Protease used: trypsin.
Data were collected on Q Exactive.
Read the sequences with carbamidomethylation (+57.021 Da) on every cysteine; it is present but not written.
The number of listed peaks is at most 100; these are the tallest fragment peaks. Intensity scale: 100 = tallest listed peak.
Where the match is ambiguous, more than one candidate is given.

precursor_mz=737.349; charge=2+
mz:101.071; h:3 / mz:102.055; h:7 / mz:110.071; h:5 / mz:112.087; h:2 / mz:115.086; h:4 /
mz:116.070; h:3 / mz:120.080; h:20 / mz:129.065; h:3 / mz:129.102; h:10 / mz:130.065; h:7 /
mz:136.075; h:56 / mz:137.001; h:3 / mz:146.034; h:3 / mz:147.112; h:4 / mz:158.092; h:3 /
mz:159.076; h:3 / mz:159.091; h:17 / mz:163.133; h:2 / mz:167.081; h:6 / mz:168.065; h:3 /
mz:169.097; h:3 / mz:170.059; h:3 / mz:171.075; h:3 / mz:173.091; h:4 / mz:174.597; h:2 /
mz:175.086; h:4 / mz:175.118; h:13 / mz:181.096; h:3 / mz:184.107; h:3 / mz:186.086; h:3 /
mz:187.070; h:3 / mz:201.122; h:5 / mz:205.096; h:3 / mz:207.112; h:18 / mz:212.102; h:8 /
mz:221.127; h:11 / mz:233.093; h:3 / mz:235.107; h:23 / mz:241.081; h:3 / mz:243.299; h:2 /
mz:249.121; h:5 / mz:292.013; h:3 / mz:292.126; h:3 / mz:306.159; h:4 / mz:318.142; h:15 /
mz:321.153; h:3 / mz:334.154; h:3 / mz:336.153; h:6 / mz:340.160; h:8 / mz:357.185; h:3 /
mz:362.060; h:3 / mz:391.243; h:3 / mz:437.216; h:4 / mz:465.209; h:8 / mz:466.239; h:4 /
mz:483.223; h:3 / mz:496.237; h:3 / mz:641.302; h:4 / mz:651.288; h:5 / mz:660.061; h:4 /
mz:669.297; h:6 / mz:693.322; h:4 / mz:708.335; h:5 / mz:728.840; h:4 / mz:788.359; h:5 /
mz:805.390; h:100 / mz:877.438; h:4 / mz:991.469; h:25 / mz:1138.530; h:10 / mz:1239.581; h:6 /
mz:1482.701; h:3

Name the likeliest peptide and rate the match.
YATFWPNQQYR
Probability correct: 99%

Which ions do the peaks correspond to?
805.390: y6, 136.075: immonium Y, 991.469: y7, 235.107: b2, 120.080: immonium F, 207.112: a2, 159.091: immonium W, 318.142: b3-H2O, 175.118: y1, 221.127: int(TF-CO), 1138.530: y8, 212.102: int(PN), 340.160: int(PNQ), 465.209: b4-H2O, 336.153: b3, 1239.581: y9, 669.297: b5, 708.335: y5, 651.288: b5-H2O, 788.359: y6-NH3, 249.121: int(TF), 306.159: int(FW-CO), 641.302: a5, 466.239: y3, 173.091: int(AT), 728.840: precursor-NH3^2+, 483.223: b4, 496.237: y7^2+, 321.153: y2-NH3, 292.126: int(QY), 334.154: int(FW), 158.092: y1-NH3, 101.071: immonium Q, 184.107: int(PN-CO), 112.087: immonium R-NH3

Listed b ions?
b2, b3, b4 and b5.

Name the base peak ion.
m/z: 805.390 | Ion: y6 | Description: the last 6 residues (PNQQYR), charge 1+